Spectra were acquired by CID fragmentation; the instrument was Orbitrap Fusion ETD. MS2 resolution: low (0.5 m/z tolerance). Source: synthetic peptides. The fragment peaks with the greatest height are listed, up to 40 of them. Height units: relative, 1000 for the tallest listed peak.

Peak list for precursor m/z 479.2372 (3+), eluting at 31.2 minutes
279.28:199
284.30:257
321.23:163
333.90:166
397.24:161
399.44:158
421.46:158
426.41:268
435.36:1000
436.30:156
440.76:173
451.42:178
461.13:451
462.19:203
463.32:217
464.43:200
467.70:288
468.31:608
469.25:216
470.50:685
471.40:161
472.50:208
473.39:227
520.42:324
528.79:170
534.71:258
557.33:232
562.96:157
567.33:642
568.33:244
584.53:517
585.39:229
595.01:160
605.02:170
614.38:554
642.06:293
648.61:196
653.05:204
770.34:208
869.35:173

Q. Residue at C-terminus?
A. That is leucine or isoleucine (L/I).

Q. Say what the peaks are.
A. 284.30 = y5++, 333.90 = y6++, 397.24 = y3+, 426.41 = b8-H2O++, 435.36 = b8++, 468.31 = y4+, 469.25 = y4+ iso1, 470.50 = y9++, 473.39 = parent-H2O+++, 520.42 = b10++, 567.33 = y5+, 568.33 = y5+ iso1, 584.53 = b11++, 653.05 = b12++, 770.34 = b7+, 869.35 = b8+

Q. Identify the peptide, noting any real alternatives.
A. FHDPDSAVVAQHL, high, 99%